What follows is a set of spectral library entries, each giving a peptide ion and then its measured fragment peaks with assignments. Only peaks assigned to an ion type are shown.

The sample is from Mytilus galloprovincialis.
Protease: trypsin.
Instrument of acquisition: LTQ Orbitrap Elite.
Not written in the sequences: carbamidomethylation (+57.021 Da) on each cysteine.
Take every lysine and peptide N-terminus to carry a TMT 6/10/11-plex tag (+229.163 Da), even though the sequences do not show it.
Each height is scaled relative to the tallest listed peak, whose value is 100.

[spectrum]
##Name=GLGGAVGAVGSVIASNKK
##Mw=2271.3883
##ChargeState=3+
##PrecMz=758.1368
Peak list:
228.135 4.28 (int. LGG)
230.170 64.15 (intact tag)
285.155 6.71 (int. GGAV)
287.191 20.30 (b1)
372.280 16.86 (a2)
376.277 12.82 (y1)
400.275 4.01 (b2)
514.320 20.24 (b4)
557.361 11.98 (a5)
585.356 63.87 (b5)
656.432 8.45 (a6)
684.423 39.01 (b6)
733.533 10.51 (y2)
741.447 56.90 (b7)
784.492 8.34 (a8)
812.483 100.00 (b8)
847.582 12.86 (y3)
911.549 24.19 (b9)
934.610 38.60 (y4)
968.567 15.23 (b10)
1005.645 74.58 (y5)
1037.590 12.33 (b11-H2O)
1055.606 39.10 (b11)
1118.733 40.54 (y6)
1154.662 13.04 (b12)
1217.789 8.75 (y7)
1267.754 10.77 (b13)
1338.789 7.61 (b14)
1361.851 54.31 (y9)
1460.907 24.44 (y10)
1531.930 10.74 (y11)
1588.964 29.45 (y12)
Probability correct: 0.99

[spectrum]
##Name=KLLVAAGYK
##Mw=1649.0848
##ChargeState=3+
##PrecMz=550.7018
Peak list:
136.076 21.11 (Imm-Y)
230.171 100.00 (intact tag)
376.276 33.42 (y1)
539.341 7.45 (y2)
596.363 24.71 (y3)
667.398 34.04 (y4)
700.515 14.11 (b2)
738.439 45.44 (y5)
837.506 23.09 (y6)
912.668 11.56 (b4)
1063.673 10.12 (y8)
Probability correct: 0.99